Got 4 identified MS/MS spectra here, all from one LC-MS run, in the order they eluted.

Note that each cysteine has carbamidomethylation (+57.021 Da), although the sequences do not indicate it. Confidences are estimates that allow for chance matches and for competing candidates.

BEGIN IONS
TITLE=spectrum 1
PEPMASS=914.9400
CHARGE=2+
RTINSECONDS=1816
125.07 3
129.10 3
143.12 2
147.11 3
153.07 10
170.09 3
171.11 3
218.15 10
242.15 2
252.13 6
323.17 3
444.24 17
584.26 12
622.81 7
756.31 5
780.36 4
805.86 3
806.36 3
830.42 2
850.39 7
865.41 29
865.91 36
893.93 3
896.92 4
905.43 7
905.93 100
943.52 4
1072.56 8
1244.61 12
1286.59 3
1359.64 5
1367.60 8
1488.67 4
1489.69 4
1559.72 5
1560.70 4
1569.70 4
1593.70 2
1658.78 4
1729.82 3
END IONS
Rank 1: (+42.01)-GAVAEDGDELRTEPEAK
Conf.: 0.90
Calculated monoisotopic mass: 1827.8487 Da | Cleavages seen: 11 of 16 | Species: Homo sapiens
What each peak is: y(1) +K = 147.11, y(2) +A = 218.15, y(4) +PE = 444.24, y(8) = 943.52, y(9) +E = 1072.56, y(11) +GD = 1244.61, y(11)^2+ = 622.81, y(12) +D = 1359.64, y(13) +E = 1488.67, y(14) +A = 1559.72, y(14)^2+ = 780.36, y(15) +V = 1658.78, y(16) +A = 1729.82, y(16)^2+ = 865.41, b(15)^2+ = 806.36, y(1)-H2O = 129.10, b(2)-H2O = 153.07, b(3)-H2O = 252.13, b(4)-H2O = 323.17, b(13)-H2O = 1367.60, b(15)-H2O = 1593.70, a(3) = 242.15, p-H2O^2+ = 905.93, int AV-CO = 143.12, int AV = 171.11, y(16)^2+ M+1 = 865.91

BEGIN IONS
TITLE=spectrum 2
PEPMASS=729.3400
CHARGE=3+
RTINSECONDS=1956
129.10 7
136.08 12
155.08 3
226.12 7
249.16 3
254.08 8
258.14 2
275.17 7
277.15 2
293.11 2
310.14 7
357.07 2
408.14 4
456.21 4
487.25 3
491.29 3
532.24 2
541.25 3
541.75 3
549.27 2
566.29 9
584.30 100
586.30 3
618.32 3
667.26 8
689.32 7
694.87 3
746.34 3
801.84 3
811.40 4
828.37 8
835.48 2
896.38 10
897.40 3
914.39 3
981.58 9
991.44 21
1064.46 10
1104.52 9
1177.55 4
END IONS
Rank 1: (+42.01)-NDKEAAGEGPALYEDPPDQK
Conf.: 0.90
Calculated monoisotopic mass: 2184.9811 Da | Cleavages seen: 7 of 19 | Species: Homo sapiens
What each peak is: y(2) +QK = 275.17, y(4) +PD = 487.25, y(5) +P = 584.30, y(7) +ED = 828.37, y(8) +Y = 991.44, y(9) +L = 1104.52, b(9) = 914.39, b(11)^2+ +PA = 541.75, b(15)^2+ = 801.84, y(1)-H2O = 129.10, y(2)-NH3 = 258.14, y(5)-H2O = 566.29, b(2)-H2O = 254.08, b(9)-H2O = 896.38, b(11)-H2O = 1064.46, b(12)-H2O = 1177.55, int GP = 155.08, int GPA = 226.12, int LY-CO = 249.16, int LY = 277.15, int YE = 293.11, int DPP = 310.14, int YED = 408.14, int PALYED = 689.32, imm. Y = 136.08

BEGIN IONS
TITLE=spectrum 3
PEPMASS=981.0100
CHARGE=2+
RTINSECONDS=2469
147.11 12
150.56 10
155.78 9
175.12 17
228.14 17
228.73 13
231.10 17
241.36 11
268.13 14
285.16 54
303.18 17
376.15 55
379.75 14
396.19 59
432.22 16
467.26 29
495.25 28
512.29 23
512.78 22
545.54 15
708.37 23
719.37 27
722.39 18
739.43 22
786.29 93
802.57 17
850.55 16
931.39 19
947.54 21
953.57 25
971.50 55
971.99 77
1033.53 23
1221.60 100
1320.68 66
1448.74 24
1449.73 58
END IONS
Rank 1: QGVQVQVSTSNISSLEGAR isolated at M+1
Conf.: 0.90
Calculated monoisotopic mass: 1959.0021 Da | Cleavages seen: 9 of 18 | Species: Homo sapiens
What each peak is: y(1) +R = 175.12, y(3) +GA = 303.18, y(4) +E = 432.22, y(7) +SSL = 719.37, y(10) +SNI = 1033.53, y(12) +ST = 1221.60, y(13) +V = 1320.68, y(14) +Q = 1448.74, b(3) +QGV = 285.16, b(5) +QV = 512.29, b(3)-NH3 = 268.13, b(4)-NH3 = 396.19, b(5)-NH3 = 495.25, b(7)-NH3 = 722.39, p-H2O^2+ = 971.50, p-NH3^2+ = 971.99, int VQ = 228.14

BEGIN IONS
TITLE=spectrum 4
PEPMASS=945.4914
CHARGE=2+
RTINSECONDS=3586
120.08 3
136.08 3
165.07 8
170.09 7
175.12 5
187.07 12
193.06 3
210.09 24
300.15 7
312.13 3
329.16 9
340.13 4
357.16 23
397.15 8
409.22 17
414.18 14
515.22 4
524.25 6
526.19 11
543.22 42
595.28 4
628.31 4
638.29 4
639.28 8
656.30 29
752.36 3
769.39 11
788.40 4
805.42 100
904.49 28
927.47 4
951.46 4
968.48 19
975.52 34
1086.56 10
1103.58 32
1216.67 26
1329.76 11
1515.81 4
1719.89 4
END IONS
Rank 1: (+42.01)-QGFGELLQAVPLADSFR
Conf.: 0.99
Calculated monoisotopic mass: 1888.9683 Da | Cleavages seen: 12 of 16 | Species: Homo sapiens
What each peak is: y(1) +R = 175.12, y(3) +SF = 409.22, y(4) +D = 524.25, y(5) +A = 595.28, y(7) +PL = 805.42, y(8) +V = 904.49, y(9) +A = 975.52, y(10) +Q = 1103.58, y(11) +L = 1216.67, y(12) +L = 1329.76, y(14) +GE = 1515.81, y(16) +GF = 1719.89, y(7)-NH3 = 788.40, y(10)-NH3 = 1086.56, b(2)-H2O = 210.09, b(3)-H2O = 357.16, b(4)-H2O = 414.18, b(5)-H2O = 543.22, b(6)-H2O = 656.30, b(7)-H2O = 769.39, b(9)-H2O = 968.48, int GE = 187.07, int GEL = 300.15, imm. F = 120.08

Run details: Taxon: Homo sapiens. Protein cleavage by trypsin. Fragmentation used: HCD.